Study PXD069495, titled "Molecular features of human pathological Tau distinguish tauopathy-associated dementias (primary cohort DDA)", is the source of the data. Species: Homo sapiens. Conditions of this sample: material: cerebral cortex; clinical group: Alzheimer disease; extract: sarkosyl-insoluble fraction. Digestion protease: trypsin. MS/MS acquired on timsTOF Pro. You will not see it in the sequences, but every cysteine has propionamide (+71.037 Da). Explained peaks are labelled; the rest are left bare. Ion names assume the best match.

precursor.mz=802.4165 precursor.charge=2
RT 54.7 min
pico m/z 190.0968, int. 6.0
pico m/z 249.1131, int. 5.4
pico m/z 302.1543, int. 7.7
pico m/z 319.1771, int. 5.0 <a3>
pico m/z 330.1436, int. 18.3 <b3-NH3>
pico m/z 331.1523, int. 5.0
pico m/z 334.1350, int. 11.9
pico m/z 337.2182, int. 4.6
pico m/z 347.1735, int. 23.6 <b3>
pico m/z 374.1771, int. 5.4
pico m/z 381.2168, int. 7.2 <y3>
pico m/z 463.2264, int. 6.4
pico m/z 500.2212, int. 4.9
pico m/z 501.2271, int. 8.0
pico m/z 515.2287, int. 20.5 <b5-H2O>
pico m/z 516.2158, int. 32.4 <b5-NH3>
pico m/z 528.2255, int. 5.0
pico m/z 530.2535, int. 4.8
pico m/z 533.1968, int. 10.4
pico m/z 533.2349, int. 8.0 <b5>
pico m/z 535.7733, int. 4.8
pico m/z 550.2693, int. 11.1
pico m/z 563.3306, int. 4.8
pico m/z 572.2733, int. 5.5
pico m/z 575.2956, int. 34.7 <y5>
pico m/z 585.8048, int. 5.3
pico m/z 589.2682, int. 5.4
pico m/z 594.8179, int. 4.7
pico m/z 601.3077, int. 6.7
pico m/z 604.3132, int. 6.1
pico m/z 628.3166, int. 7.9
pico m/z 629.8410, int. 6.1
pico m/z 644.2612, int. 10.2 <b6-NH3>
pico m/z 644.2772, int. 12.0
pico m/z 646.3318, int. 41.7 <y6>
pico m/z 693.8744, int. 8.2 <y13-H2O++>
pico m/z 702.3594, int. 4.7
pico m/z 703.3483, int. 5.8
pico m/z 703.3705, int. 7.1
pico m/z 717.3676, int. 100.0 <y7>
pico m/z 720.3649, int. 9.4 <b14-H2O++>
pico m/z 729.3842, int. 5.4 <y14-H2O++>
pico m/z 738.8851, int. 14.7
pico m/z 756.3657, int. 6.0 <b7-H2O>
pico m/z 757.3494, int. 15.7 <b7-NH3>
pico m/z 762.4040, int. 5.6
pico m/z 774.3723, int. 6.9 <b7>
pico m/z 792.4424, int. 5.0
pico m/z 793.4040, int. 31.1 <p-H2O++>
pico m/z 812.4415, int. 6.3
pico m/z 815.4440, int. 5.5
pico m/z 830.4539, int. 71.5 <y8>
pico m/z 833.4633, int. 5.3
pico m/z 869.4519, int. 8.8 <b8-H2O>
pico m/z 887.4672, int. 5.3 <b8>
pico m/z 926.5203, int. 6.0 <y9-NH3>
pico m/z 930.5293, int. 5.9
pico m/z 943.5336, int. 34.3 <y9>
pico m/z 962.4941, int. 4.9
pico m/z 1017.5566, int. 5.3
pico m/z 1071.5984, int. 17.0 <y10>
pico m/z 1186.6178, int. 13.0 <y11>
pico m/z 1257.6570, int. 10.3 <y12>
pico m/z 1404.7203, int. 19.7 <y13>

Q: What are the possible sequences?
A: QAFADQLIAAGHYAK, probability 99%

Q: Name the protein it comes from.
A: Spectrin alpha chain, non-erythrocytic 1 (SPTAN1, Q13813), residues 1505 to 1519.